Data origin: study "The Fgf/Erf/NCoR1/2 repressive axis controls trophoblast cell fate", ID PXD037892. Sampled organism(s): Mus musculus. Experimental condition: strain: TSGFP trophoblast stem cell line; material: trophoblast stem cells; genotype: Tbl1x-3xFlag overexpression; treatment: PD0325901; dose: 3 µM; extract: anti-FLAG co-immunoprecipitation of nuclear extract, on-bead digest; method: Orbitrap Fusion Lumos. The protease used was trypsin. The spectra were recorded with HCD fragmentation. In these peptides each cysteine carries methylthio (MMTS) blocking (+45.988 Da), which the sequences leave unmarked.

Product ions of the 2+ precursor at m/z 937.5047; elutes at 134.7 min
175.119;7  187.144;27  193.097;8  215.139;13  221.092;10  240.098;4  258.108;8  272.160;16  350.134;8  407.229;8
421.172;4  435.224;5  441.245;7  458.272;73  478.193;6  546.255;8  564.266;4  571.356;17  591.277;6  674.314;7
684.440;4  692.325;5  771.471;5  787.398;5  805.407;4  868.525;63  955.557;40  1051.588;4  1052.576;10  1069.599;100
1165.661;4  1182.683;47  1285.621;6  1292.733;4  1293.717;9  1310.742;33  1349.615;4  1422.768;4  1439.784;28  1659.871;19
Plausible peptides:
  TIGYEQINSPSLLPSVR (firm, 99%)
PTMs: none | Precursor mass error: +0.2 ppm | Bond coverage: 13 of 16 | Protein: MORC family CW-type zinc finger protein 4 (Morc4, Q8BMD7) | Position in protein: 520-536 | Measured neutral mass: 1872.995 Da | Order taken from the database: T1-I2, P14-V16
What each peak is: 175.12 is y1; 458.27 is y4; 571.36 is y5; 684.44 is y6; 771.47 is y7; 868.53 is y8; 955.56 is y9; 1069.60 is y10; 1182.68 is y11; 1310.74 is y12; 1439.78 is y13; 1659.87 is y15; 215.14 is b2; 272.16 is b3; 435.22 is b4; 564.27 is b5; 692.33 is b6; 805.41 is b7; 441.25 is y4-NH3; 1051.59 is y10-H2O; 1052.58 is y10-NH3; 1165.66 is y11-NH3; 1292.73 is y12-H2O; 1293.72 is y12-NH3; 1422.77 is y13-NH3; 546.26 is b5-H2O; 674.31 is b6-H2O; 787.40 is b7-H2O; 187.14 is a2; 407.23 is a4; 193.10 is internal GY-CO; 221.09 is internal GY; 240.10 is internal EQ-H2O; 258.11 is internal EQ; 350.13 is internal GYE; 421.17 is internal YEQ; 478.19 is internal GYEQ